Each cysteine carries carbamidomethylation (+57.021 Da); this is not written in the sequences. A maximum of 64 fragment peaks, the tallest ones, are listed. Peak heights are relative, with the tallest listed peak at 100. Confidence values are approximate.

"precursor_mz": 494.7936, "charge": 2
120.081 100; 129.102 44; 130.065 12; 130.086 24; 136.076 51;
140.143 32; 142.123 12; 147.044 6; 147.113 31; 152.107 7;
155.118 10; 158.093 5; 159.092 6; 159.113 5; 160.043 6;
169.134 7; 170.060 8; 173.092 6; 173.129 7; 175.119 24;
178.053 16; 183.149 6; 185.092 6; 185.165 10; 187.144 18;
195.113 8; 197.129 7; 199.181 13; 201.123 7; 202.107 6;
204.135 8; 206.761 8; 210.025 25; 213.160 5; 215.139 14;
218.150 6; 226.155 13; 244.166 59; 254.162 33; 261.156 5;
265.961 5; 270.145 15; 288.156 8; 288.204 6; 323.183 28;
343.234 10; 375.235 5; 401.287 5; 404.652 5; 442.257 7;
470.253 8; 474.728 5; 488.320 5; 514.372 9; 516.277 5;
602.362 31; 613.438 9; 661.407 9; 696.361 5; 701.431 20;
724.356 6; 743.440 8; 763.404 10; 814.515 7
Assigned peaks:
175.119	y1
375.235	y3
488.320	y4
602.362	y5
701.431	y6
814.515	y7
288.156	b3
158.093	y1-NH3
270.145	b3-H2O
Ranking:
#1 SSLVNLLSR (confidence 90%)
Matched intensity: 13%
Cleavages seen: 6 of 8
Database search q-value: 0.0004
Taxon: Homo sapiens
Observed mass: 987.573 Da

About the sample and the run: The origin of the sample is Homo sapiens. Experimental condition: material: oocyte (single cell); time: germinal vesicle stage; treatment: none (immature). The digestion used trypsin. Fragmentation: HCD; instrument: Q Exactive HF.